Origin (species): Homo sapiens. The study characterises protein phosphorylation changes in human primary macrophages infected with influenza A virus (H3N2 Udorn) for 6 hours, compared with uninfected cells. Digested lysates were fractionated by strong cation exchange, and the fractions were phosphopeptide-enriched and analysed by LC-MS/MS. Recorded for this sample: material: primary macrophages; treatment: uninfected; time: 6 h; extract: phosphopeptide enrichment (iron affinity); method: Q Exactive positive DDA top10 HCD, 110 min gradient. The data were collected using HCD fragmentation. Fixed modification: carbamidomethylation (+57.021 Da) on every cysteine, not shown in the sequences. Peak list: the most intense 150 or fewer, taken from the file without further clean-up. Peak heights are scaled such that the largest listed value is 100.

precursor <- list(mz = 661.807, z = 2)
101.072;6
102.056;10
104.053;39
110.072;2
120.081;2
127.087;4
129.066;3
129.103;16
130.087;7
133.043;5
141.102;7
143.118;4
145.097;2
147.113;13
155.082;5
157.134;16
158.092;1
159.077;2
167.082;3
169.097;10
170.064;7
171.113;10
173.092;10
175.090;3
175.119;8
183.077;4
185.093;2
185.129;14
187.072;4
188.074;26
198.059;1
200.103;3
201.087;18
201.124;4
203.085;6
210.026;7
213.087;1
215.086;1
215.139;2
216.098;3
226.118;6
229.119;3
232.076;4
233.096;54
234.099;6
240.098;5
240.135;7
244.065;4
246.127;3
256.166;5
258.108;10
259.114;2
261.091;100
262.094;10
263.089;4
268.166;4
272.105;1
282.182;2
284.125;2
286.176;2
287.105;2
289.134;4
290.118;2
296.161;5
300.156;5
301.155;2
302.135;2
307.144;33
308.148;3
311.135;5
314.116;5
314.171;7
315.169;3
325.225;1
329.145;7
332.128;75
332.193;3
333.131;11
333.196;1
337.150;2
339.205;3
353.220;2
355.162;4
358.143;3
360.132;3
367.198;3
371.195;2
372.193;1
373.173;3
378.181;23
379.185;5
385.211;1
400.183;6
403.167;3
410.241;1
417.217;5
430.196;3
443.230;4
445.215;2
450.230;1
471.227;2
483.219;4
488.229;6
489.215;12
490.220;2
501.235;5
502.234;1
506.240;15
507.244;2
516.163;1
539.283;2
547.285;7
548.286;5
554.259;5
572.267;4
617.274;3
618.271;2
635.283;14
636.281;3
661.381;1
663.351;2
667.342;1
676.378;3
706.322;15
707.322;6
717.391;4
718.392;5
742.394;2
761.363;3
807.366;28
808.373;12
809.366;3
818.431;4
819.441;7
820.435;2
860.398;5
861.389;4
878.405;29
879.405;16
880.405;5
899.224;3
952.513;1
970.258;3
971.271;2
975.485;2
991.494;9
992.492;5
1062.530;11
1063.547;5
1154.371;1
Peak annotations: [(147.113, "y1"), (307.144, "y2"), (378.181, "y3"), (506.240, "y4"), (635.283, "y5"), (706.322, "y6"), (807.366, "y7"), (878.405, "y8"), (991.494, "y9"), (1062.530, "y10"), (261.091, "b2"), (332.128, "b3"), (445.215, "b4"), (129.103, "y1-18"), (130.087, "y1-17"), (289.134, "y2-18"), (290.118, "y2-17"), (488.229, "y4-18"), (489.215, "y4-17"), (617.274, "y5-18"), (860.398, "y8-18"), (314.116, "b3-18"), (233.096, "a2"), (417.217, "a4"), (145.097, "internal AT-28"), (155.082, "internal AT-18"), (157.134, "internal AL-28"), (173.092, "internal AT"), (183.077, "internal EA-18"), (185.129, "internal AL"), (200.103, "internal QA"), (201.087, "internal EA"), (232.076, "internal AC"), (240.098, "internal EQ-18"), (256.166, "internal ALA"), (258.108, "internal EQ"), (268.166, "internal LAT-18"), (284.125, "internal TAE-18"), (286.176, "internal LAT"), (296.161, "internal EAL-18"), (302.135, "internal TAE"), (311.135, "internal AEQ-18"), (314.171, "internal EAL"), (329.145, "internal AEQ"), (360.132, "internal QAC"), (373.173, "internal ATAE"), (385.211, "internal EALA"), (400.183, "internal AEQA"), (430.196, "internal TAEQ"), (101.072, "immonium Q"), (102.056, "immonium E"), (104.053, "immonium M"), (133.043, "immonium C(cam)"), (234.099, "a2 isotope"), (259.114, "internal EQ isotope"), (262.094, "b2 isotope"), (308.148, "y2 isotope"), (333.131, "b3 isotope"), (379.185, "y3 isotope"), (490.220, "y4-17 isotope"), (507.244, "y4 isotope"), (636.281, "y5 isotope"), (707.322, "y6 isotope"), (808.373, "y7 isotope"), (879.405, "y8 isotope"), (880.405, "y8 2nd isotope"), (992.492, "y9 isotope")]
Candidate sequences:
1) MEALATAEQACK [0.99]
Explained intensity: 73%; Backbone bonds with an ion: 10 of 11; Protein: Ribosome-binding protein 1 (RRBP1, Q9P2E9); Organism: Homo sapiens; Neutral mass: 1321.599 Da; Order not shown by the fragments: M1-E2